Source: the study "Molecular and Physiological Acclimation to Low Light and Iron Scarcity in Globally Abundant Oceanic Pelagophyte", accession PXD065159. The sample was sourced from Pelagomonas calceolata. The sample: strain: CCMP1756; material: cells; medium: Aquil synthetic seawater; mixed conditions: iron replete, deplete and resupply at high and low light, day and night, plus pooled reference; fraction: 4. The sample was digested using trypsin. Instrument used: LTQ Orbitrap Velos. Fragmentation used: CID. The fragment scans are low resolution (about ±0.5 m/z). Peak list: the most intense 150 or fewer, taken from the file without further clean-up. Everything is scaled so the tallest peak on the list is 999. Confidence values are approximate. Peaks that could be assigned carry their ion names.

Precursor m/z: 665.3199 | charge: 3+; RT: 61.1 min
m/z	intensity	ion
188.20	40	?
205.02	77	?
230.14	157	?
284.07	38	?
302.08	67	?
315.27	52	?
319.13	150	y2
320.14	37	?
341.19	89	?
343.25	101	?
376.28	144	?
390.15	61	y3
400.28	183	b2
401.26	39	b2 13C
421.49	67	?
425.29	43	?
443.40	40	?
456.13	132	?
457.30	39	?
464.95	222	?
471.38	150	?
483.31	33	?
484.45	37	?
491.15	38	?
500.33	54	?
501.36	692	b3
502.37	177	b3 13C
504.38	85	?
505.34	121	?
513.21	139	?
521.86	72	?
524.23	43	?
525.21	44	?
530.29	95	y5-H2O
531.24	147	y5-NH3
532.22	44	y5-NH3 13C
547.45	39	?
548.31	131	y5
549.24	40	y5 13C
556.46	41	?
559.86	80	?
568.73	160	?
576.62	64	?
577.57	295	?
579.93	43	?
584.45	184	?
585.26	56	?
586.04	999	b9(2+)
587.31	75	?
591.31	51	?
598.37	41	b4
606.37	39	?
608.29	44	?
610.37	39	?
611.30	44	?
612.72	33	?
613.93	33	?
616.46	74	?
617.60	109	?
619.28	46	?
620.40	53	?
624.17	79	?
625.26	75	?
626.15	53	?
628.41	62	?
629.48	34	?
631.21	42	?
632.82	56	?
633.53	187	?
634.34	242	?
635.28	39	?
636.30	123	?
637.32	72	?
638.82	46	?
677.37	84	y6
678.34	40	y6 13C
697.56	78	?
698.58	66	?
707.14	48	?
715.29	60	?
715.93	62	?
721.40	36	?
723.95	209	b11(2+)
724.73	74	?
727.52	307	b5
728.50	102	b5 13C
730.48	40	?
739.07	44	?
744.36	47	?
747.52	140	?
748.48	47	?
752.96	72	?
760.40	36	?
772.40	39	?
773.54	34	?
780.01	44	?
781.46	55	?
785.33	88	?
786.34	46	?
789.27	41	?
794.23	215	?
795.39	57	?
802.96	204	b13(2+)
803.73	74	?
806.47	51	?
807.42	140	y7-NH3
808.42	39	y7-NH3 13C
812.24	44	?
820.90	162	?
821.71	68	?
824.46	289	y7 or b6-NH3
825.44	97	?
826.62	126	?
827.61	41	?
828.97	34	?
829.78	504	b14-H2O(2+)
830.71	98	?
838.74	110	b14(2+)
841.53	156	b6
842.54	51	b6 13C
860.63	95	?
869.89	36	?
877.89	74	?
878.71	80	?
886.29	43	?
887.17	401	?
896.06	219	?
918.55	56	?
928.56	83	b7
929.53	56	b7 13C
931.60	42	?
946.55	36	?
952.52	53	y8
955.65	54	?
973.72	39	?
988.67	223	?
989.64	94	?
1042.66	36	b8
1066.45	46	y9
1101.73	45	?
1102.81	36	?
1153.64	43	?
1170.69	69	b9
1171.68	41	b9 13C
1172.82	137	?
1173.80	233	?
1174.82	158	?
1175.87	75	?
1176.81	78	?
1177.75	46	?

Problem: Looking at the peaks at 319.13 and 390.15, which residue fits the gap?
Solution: A residue mass of 71.04, that of alanine (A), matches the observed gap of 71.02.

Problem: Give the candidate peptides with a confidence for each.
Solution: [TMT6plex]-GITPENSNQFEGTANW (0.99)

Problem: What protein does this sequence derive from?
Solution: Dimethylmenaquinone methyltransferase (PECAL_5P11700, A0A8J2SZ01), residues 265 to 280.